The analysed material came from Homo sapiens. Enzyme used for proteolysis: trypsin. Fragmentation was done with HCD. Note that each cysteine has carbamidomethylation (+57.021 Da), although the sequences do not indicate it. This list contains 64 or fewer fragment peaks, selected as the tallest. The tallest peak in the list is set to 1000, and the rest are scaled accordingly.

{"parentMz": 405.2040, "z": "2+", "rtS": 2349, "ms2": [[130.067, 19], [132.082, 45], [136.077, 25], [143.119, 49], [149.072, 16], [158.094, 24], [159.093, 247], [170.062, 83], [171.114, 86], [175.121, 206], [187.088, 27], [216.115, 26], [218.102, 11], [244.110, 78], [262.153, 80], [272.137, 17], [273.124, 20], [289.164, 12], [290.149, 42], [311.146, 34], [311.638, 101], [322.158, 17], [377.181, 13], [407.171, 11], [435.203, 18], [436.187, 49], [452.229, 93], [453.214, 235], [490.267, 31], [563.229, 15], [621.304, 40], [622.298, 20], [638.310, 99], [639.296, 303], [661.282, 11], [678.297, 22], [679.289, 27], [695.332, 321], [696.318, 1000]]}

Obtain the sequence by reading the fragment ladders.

The 2+ precursor at m/z 405.2040 corresponds to a neutral mass of 808.393 Da.

For the y series, read from the C-terminus and start from water plus a proton (19.018):
y1 175.121: +156.103 = R
y2 290.149: +115.028 = tentatively D
y3 453.214: +163.065 = Y
y4 639.296: +186.082 = W
y5 696.318: +57.022 = G
From: last y ion; to: whole peptide (MH+); difference: 113.08 = L/I

These steps get as far as LGWY[115.028]R, leaving the gaps open. I and L are not distinguished.

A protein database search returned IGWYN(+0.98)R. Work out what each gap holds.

115.028 Da is N(+0.98), whose residues add up to 115.027.
Peptide mass: 808.387 Da (calculated).

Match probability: 0.99
Peak assignments:
ion	m/z
imm(Y)	136.077
a2	143.119
y1-NH3	158.094
imm(W)	159.093
b2	171.114
y1	175.121
internal GW-CO	216.115
internal GW	244.110
y2-H2O	272.137
y2-NH3	273.124
y2	290.149
y4-NH3 2+	311.638
y3-H2O	435.203
y3-NH3	436.187
y3	453.214
y4	639.296
y5-NH3	679.289
y5	696.318